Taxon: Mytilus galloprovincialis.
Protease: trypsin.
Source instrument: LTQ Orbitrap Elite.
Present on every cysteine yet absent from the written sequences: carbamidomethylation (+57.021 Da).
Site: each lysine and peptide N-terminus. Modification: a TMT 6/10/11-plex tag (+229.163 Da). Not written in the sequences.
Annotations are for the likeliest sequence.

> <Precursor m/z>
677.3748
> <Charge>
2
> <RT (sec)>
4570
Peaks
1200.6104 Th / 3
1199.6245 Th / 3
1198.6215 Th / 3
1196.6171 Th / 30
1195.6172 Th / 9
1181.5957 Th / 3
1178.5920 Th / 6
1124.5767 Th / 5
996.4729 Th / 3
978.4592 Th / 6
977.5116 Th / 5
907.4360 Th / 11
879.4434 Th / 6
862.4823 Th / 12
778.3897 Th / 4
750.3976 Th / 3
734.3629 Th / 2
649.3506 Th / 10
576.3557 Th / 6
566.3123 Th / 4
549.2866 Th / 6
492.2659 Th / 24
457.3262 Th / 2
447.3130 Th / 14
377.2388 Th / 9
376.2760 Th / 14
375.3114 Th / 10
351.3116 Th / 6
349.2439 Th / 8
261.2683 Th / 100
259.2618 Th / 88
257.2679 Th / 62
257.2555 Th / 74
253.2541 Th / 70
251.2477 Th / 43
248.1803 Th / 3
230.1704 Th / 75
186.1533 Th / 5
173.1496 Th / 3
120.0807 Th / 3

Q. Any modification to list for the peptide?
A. No, none.

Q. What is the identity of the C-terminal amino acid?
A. K = lysine.

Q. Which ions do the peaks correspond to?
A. 120.08 is immonium F; 230.17 is tag ion; 349.24 is a1; 376.28 is y1; 377.24 is b1; 447.31 is y2; 492.27 is b2; 549.29 is b3; 576.36 is y3; 750.40 is a5; 778.39 is b5; 862.48 is y6; 879.44 is a6; 907.44 is b6; 977.51 is y7

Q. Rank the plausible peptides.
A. FDGQTEAK - 99%

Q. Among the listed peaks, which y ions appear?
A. y1, y2, y3, y6 and y7.

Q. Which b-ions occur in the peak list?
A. b1, b2, b3, b5 and b6.

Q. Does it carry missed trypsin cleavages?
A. None were missed.

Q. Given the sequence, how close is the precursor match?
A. Calc. m/z 677.3744, error +0.6 ppm.